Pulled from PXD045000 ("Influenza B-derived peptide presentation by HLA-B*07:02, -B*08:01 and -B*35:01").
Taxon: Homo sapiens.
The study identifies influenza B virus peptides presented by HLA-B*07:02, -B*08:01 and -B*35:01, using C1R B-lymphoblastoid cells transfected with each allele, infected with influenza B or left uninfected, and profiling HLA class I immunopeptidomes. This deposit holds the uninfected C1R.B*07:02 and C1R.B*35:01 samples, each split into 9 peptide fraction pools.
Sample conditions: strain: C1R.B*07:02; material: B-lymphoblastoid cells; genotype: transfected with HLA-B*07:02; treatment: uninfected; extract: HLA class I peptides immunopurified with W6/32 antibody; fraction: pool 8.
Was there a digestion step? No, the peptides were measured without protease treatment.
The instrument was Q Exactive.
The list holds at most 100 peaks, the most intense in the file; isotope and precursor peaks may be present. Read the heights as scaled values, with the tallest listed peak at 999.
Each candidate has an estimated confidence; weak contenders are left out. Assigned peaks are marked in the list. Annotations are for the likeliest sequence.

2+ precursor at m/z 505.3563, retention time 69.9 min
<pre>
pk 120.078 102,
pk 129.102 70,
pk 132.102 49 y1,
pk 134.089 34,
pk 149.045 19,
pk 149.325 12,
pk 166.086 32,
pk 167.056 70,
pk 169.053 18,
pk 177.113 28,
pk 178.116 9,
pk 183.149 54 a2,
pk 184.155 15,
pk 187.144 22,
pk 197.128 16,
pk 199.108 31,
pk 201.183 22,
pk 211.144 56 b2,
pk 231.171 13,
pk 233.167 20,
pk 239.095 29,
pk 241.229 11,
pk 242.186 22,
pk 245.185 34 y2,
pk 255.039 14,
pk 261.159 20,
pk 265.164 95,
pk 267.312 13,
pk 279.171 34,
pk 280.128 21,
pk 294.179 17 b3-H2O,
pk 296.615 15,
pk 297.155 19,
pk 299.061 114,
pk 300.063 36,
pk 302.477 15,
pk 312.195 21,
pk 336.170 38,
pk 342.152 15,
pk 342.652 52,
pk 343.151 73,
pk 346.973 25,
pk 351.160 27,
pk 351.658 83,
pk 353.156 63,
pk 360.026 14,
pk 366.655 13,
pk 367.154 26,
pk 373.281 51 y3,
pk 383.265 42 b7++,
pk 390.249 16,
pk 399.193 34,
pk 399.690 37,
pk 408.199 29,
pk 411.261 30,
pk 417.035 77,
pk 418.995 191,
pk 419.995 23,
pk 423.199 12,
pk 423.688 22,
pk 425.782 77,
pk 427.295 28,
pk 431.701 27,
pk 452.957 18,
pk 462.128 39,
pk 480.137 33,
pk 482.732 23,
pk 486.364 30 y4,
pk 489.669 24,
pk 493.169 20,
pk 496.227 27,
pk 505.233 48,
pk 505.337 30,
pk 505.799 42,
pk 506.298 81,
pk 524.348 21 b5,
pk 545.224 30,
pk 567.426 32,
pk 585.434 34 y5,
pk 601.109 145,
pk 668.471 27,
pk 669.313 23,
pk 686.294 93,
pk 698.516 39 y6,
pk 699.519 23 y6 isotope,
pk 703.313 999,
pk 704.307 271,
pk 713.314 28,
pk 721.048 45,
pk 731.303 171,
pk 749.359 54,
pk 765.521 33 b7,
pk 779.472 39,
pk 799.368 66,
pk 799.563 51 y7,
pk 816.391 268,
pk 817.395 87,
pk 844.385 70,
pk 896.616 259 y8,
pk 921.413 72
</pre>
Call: LPTLVIKLL
Confidence: 0.90
PTMs: none
Molecular formula: C50H92N10O11
Precursor error: +3.3 ppm
Intensity explained: 14%
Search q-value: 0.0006
Source protein: Battenin (CLN3, Q13286)
Residues: 106-114
Taxon: Homo sapiens
Observed mass: 1008.698 Da
Residues whose order the peaks leave open: none